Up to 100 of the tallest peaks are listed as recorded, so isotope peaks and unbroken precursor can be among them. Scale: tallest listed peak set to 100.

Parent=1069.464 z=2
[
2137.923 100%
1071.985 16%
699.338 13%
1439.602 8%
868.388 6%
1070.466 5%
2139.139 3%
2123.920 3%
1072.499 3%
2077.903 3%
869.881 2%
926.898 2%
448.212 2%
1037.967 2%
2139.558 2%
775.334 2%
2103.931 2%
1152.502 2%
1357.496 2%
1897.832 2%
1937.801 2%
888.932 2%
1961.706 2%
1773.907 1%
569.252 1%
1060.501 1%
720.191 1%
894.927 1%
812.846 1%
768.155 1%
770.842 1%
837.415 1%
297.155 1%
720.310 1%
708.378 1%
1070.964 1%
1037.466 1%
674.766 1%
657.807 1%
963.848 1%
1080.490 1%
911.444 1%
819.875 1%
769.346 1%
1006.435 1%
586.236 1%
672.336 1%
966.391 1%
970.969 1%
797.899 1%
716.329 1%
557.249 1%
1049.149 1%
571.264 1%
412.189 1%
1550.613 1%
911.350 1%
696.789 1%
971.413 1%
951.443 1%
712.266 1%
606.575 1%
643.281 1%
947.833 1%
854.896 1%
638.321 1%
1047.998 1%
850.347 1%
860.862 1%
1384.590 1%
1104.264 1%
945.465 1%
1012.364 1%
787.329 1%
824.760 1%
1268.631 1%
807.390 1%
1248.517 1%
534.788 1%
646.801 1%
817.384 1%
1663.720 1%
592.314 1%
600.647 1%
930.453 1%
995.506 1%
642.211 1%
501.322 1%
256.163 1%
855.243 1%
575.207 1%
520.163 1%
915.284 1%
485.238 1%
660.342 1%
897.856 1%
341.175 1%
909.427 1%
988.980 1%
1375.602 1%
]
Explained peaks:
mz,ion
448.212,y4
708.378,y6
837.415,y7
951.443,y8
1080.490,y9
1439.602,y12
720.310,y12++
868.388,y15++
1937.801,y17
571.264,b6
699.338,b7
775.334,y13-H2O++
1037.466,precursor-CH4SO++
1037.967,precursor-CH4SO++ isotope
Peptide candidates:
* LSSDPAQPM(+15.99)DENEFIDASR, probability 0.90
Calculated mass: 2136.9270 Da; Bond coverage: 9 of 18; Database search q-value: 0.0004; Protein match: Catenin alpha-1 (CTNNA1, P35221); Position in protein: 598-616; Measured neutral mass: 2136.913 Da

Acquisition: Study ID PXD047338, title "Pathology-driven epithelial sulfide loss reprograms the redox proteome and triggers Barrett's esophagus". The sample originates from Homo sapiens. Sample details: material: esophageal biopsy. Proteolysis was carried out with trypsin. The peptides were measured on timsTOF Pro 2.